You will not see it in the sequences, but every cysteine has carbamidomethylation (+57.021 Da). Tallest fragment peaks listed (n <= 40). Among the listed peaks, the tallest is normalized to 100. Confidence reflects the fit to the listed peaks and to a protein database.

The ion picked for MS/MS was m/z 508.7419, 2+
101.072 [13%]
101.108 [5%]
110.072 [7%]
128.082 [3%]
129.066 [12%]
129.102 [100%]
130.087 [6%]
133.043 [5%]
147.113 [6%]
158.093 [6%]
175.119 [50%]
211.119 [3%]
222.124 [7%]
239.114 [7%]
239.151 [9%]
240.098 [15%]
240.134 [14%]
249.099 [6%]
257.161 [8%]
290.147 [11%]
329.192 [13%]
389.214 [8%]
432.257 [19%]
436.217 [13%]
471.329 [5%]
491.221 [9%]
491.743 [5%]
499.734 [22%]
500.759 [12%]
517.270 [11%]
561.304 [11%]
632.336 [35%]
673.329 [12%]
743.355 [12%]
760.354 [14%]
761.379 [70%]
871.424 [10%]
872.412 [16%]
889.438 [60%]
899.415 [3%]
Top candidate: QQQDQVDR (very high)
Chemical formula: C39H65N15O17
Share of listed intensity explained: 24%
Cleavages seen: 5 of 7
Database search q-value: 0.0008
Source protein: Non-POU domain-containing octamer-binding protein (NONO, Q15233)
Protein positions: 280-287
Taxon: Homo sapiens
Identified fragments: 101.072 (a1), 158.093 (y1-NH3), 175.119 (y1), 239.114 (b2-H2O), 240.098 (b2-NH3), 290.147 (y2), 389.214 (y3), 499.734 (precursor-H2O 2+), 517.270 (y4), 760.354 (y6)

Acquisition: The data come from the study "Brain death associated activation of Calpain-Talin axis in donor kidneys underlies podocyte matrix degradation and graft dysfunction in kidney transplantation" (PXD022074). Derived from Homo sapiens. Cleaved with trypsin. Acquisition was done on Q Exactive HF.